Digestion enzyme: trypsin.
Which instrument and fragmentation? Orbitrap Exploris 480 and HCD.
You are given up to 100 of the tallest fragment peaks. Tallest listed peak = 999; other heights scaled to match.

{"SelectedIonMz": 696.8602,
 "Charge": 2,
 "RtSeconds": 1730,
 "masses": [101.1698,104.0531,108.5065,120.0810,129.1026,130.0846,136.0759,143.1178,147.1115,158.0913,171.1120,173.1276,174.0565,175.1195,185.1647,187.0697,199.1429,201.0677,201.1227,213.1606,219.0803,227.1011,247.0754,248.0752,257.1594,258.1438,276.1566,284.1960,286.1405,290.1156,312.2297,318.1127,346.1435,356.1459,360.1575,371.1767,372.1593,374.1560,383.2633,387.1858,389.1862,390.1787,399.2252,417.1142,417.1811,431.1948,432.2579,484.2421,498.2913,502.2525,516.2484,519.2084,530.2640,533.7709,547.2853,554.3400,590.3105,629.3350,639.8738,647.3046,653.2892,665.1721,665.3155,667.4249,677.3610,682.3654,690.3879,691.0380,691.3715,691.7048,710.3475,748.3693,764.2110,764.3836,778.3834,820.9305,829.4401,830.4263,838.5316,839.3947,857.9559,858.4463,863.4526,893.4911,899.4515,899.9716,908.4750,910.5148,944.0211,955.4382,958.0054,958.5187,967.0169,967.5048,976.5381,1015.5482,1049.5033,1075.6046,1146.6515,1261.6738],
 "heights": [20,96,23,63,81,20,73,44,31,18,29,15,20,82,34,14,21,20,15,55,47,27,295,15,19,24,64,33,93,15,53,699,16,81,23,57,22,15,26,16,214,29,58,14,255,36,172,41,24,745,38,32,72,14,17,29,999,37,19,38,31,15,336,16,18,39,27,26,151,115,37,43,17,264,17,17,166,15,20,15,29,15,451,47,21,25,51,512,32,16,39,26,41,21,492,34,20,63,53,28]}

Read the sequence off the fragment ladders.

Since the precursor at m/z 696.8602 has charge 2+, its neutral mass is 1391.706 Da.

The y-ion series, read from the C-terminus, with a start of 19.018 (water plus a proton):
y1 147.1115: +128.0937 = K
y2 276.1566: +129.0451 = E
y4 502.2525: +226.0959 = a mass that would fit E + P
y5 665.3155: +163.0630 = Y
y6 764.3836: +99.0681 = V
y7 863.4526: +99.0690 = V
y8 976.5381: +113.0855 = L/I
y9 1075.6046: +99.0665 = V
y10 1146.6515: +71.0469 = A
y11 1261.6738: +115.0223 = D
Subtracting the last y ion from MH+: 131.04 = M

Stepping through the b ions from the N-terminus, beginning from a proton (1.007):
b2 247.0754: +246.0681 = a mass that would fit D + M
b3 318.1127: +71.0373 = A
b4 417.1811: +99.0684 = V
b5 530.2640: +113.0829 = L/I
b6 629.3350: +99.0710 = V

What the steps support is MDAVLVVY<226.0959>EK; they leave the rest open. Read L as L or I.

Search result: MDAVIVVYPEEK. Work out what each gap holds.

PE accounts for the 226.0959 gap (calc. 226.095).
The peptide's calculated mass is 1391.701 Da.

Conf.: 99%
Fragment annotation: immonium M (104.0531) | y1-H2O (129.1026) | y1-NH3 (130.0846) | immonium Y (136.0759) | AV-CO internal (143.1178) | y1 (147.1115) | AV internal (171.1120) | VI-CO internal (185.1647) | DA internal (187.0697) | VV internal (199.1429) | VI internal (213.1606) | a2 (219.0803) | PE internal (227.1011) | b2 (247.0754) | y2-H2O (258.1438) | y2 (276.1566) | AVI internal (284.1960) | DAV internal (286.1405) | a3 (290.1156) | VIV internal (312.2297) | b3 (318.1127) | PEE internal (356.1459) | AVIV internal (383.2633) | y3-H2O (387.1858) | a4 (389.1862) | DAVI internal (399.2252) | b4 (417.1811) | y4-H2O (484.2421) | y4 (502.2525) | YPEE internal (519.2084) | b5 (530.2640) | b6 (629.3350) | y5-H2O (647.3046) | y5 (665.3155) | y6 (764.3836) | y7 (863.4526) | y8-H2O (958.5187) | y8 (976.5381) | y9 (1075.6046) | y10 (1146.6515) | y11 (1261.6738)
Likely also present: RLVNALQDIRAEYDGTVR, 3+, precursor 697.05. Ions: y1 (175.1195) | y4 (432.2579) | y5 (547.2853) | b5 (554.3400) | b6 (667.4249) | y6 (710.3475) | y7 (839.3947) | b8 (910.5148)